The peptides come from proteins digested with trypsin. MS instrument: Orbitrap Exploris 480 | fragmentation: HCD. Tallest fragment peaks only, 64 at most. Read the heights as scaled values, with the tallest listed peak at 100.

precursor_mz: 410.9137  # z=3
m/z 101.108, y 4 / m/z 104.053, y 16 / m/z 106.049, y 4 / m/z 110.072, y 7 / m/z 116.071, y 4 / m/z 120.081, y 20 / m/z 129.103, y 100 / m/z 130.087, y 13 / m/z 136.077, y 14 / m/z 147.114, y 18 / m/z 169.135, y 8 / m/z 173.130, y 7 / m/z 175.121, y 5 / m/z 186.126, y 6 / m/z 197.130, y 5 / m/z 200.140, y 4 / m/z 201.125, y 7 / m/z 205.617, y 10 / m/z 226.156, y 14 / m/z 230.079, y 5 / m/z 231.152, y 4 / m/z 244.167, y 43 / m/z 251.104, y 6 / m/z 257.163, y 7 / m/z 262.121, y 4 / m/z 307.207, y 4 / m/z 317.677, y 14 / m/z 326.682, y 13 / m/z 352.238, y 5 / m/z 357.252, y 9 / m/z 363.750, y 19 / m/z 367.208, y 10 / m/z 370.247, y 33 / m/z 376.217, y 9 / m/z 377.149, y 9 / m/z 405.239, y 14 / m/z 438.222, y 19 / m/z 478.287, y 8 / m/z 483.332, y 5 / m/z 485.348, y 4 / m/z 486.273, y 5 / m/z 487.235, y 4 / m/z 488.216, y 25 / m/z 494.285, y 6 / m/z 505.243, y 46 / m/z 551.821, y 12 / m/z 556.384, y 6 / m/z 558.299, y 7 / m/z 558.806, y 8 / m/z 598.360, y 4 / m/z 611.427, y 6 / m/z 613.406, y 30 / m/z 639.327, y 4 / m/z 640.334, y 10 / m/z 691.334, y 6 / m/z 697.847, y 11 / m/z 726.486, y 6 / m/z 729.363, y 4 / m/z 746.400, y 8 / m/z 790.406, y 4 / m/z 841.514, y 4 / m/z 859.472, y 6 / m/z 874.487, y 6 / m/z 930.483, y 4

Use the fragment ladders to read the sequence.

Given a precursor m/z of 410.9137 and a charge of 3+, the neutral mass equals 1229.719 Da.

y series, C-terminal residue first, counted from water plus a proton (19.018):
y1 147.114: +128.096 = K
y2 244.167: +97.053 = P
y3 357.252: +113.085 = L/I
y4 485.348: +128.096 = K
y5 556.384: +71.036 = A
y6 613.406: +57.022 = G
y7 726.486: +113.080 = L/I
y8 841.514: +115.028 = D
Whole peptide (MH+) minus the last y ion: 389.21 = an open gap

b series read N-terminus first; origin at a proton (1.007):
b? 505.243: +504.236 = an open gap
b? 874.487: +369.244 = an open gap
Subtracting water and the last b ion from MH+: 338.23 = an open gap

Combined: <389.21>DLGAKLPK. These steps give only the mass of each gap. Each L may be isoleucine.

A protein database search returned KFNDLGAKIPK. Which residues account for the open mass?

KFN weighs 389.206, for the gap of 389.21.
Its calculated mass is 1229.713 Da, and the precursor gives 1229.719.

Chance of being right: 99%
Explained peaks: a1 = 101.108; immonium F = 120.081; y1-H2O = 129.103; y1-NH3 = 130.087; y1 = 147.114; AK internal = 200.140; y2-H2O = 226.156; ND internal = 230.079; y2 = 244.167; GAK internal = 257.163; FN internal = 262.121; y6++ = 307.207; y3 = 357.252; y7++ = 363.750; LGAK internal = 370.247; FND internal = 377.149; parent-NH3+++ = 405.239; y9++ = 478.287; y4 = 485.348; b4-H2O = 487.235; b4-NH3 = 488.216; b9++ = 494.285; b4 = 505.243; y10++ = 551.821; y5 = 556.384; y6 = 613.406; y7 = 726.486; b7-NH3 = 729.363; y8 = 841.514; b8 = 874.487